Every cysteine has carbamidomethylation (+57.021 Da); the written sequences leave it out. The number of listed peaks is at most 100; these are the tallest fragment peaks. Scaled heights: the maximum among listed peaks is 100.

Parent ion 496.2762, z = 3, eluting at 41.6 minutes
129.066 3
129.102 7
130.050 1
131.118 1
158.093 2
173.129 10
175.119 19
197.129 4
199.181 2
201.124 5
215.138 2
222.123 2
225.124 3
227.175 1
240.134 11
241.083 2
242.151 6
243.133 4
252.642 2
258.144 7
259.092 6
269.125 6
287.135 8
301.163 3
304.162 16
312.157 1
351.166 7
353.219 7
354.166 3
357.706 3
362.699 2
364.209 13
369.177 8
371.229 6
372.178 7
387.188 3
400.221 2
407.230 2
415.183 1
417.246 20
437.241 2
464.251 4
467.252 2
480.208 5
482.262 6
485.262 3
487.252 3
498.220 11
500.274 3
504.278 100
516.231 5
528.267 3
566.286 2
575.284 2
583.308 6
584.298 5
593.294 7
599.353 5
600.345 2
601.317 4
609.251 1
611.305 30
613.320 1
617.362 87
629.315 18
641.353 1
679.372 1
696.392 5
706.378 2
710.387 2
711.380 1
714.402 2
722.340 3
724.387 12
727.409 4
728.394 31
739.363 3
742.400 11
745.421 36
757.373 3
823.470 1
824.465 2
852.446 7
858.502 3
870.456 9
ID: EKEELLQLSIER (confidence 99%)
Modified residues: none
Formula: C64H111N17O23
Bond coverage: 10 of 11
Protein: Coiled-coil domain-containing protein 89 (CCDC89, Q8N998)
Taxon: Homo sapiens
Residues whose order the peaks leave open: E1-K2
Ions assigned:
- y4, 504.278
- y5, 617.362
- y6, 745.421
- y6-NH3, 728.394
- b5-H2O, 611.305
- y3, 417.246
- y1, 175.119
- b5, 629.315
- y2, 304.162
- y6-H2O^2, 364.209
- b6-H2O, 724.387
- b6, 742.400
- b4-H2O, 498.220
- b2-H2O, 240.134
- internal-LS-CO, 173.129
- b7, 870.456
- y2-NH3, 287.135
- b3-H2O, 369.177
- b2, 258.144
- b7-H2O, 852.446
- internal-EEL, 372.178
- internal-LQ, 242.151
- internal-EE, 259.092
- b4, 516.231
- y5-H2O, 599.353
- internal-LS, 201.124
- internal-EL, 243.133
- a5, 601.317
- y6-H2O, 727.409
- internal-EL-H2O, 225.124
- y4-NH3, 487.252
- b3, 387.188
- internal-KEEL, 500.274
- internal-EEL-H2O, 354.166
- y7, 858.502
- internal-EELL, 485.262
- y3-NH3, 400.221
- internal-LL-CO, 199.181
- b6-H2O^2, 362.699
- y4^2, 252.642
- a6, 714.402
- y1-NH3, 158.093
- internal-EE-H2O, 241.083
- internal-EL-CO, 215.138
- internal-LL, 227.175

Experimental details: The sample is from Homo sapiens. Protein cleavage by trypsin. Which fragmentation method? HCD.